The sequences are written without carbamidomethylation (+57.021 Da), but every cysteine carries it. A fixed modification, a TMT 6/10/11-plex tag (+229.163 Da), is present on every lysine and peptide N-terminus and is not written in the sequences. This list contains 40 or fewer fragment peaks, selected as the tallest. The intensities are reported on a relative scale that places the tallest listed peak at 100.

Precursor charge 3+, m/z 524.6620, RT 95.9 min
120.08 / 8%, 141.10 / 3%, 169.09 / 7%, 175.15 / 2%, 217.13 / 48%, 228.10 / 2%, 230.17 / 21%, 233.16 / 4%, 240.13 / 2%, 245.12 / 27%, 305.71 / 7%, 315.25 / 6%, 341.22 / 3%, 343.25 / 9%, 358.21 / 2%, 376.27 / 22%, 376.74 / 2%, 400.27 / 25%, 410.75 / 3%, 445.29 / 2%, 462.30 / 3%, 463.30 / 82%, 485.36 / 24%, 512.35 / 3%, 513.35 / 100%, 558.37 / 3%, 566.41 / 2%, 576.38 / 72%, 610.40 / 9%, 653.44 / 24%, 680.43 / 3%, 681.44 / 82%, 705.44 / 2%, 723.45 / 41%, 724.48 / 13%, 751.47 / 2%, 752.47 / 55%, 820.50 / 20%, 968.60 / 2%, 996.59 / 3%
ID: IGLPAAPFLSK
Est. probability: 99%
Modifications: only the fixed ones
Elemental formula: C70[13C]8H128N14[15N]2O17
Precursor mass error: -13.4 ppm
Matched intensity: 96%
Bond coverage: 10 of 10
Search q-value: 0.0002
Source protein: Ataxin-1 (Atxn1, P54254)
Residues: 726-736
Precursor neutral mass: 1570.964 Da
Order not shown by the fragments: none
Fragment ions:
y1+	376.27
y2+	463.30
y3+	576.38
y4+	723.45
y5+	820.50
y5++	410.75
b1+	343.25
b2+	400.27
b3+	513.35
b4+	610.40
b5+	681.44
b6+	752.47
b8+	996.59
y2-H2O+	445.29
y3-H2O+	558.37
y4-H2O+	705.44
a1+	315.25
a3+	485.36
a5+	653.44
a6+	724.48
a8+	968.60
int PA-CO	141.10
int PA	169.09
int PF-CO	217.13
int PAA	240.13
int PF	245.12
int PFL	358.21
immonium F	120.08
whole tag	230.17

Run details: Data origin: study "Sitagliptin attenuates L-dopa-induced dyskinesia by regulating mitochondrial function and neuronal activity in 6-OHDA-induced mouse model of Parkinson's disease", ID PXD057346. The biological material was derived from Mus musculus. Experimental condition: run type: fraction series; material: striatum; mixed conditions: vehicle + L-dopa and sitagliptin + L-dopa; fraction: fraction 11. The digesting enzyme was trypsin. Mass spectrometer Orbitrap Exploris 240, fragmentation HCD.